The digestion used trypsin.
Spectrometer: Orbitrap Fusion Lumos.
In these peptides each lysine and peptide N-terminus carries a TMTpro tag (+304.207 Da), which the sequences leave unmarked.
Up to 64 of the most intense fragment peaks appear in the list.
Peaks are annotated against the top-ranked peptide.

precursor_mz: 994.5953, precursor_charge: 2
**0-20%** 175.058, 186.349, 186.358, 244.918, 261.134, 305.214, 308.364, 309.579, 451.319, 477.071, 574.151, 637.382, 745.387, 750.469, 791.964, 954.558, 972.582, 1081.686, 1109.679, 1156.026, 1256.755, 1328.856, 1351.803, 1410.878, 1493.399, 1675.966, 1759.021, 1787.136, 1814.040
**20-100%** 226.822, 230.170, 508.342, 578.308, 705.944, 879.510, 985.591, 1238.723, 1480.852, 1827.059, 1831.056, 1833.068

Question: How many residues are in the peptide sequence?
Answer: 10 residues long.

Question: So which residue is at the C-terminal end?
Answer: Lysine, written K.

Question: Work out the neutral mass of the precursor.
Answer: First m/z − 1.00728, then × 2: 1987.176 Da.

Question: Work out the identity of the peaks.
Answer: 451.32 is y(1) +K, 508.34 is y(2) +G, 637.38 is y(3) +E, 750.47 is y(4) +L, 879.51 is y(5) +E, 1410.88 is y(7) +KV, 705.94 is y(7)++, 791.96 is y(9)++ +GD, 578.31 is b(3) +TGD, 1109.68 is b(5) +KV, 1238.72 is b(6) +E, 1351.80 is b(7) +L, 1480.85 is b(8) +E, 1081.69 is a(5), 985.59 is parent-H2O++, 305.21 is tag ion

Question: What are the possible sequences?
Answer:
- TGDKVELEGK: near certain

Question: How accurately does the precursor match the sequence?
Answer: -0.6 ppm, based on a calculated m/z of 994.5958.

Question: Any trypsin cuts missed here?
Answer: Total missed: 1 (after K4).

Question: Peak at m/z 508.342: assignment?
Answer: The ion at m/z 508.342 is y(2), corresponding to the last 2 residues (GK), charge 1+.

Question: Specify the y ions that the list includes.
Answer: y1, y2, y3, y4, y5, y7 and y9.